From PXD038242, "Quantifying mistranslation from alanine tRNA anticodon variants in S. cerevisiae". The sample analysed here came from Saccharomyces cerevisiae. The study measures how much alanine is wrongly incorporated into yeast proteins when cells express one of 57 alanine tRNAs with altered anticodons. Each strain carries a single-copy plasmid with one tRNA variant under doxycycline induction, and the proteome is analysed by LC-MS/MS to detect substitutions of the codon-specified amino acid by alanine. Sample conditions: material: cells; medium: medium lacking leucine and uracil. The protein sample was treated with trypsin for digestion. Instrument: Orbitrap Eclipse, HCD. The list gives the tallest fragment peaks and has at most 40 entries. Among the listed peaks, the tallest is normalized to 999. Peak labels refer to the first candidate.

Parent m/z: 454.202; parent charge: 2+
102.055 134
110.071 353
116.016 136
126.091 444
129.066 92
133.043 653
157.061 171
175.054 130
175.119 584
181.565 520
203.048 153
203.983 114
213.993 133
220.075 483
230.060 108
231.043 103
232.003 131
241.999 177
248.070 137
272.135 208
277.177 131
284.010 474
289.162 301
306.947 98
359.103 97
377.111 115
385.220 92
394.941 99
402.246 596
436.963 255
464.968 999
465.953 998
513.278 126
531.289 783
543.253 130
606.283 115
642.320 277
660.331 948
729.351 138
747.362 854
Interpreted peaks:
102.06,Imm-E
133.04,a1
175.12,y1
220.08,a2
230.06,b2-H2O
248.07,b2
272.14,y2-NH3
289.16,y2
359.10,b3-H2O
377.11,b3
385.22,y3-NH3
402.25,y3
513.28,y4-H2O
531.29,y4
642.32,y5-H2O
660.33,y5
729.35,y6-H2O
747.36,y6
Candidate peptides:
1) C[Carbamidomethyl]SEELNR - 99%
Calculated mass: 906.3865 Da
Explained intensity: 53%
Bonds covered: 6 of 6
Protein match: CTP synthase 2 (URA8, P38627)
Position in protein: 216-222
Species: Saccharomyces cerevisiae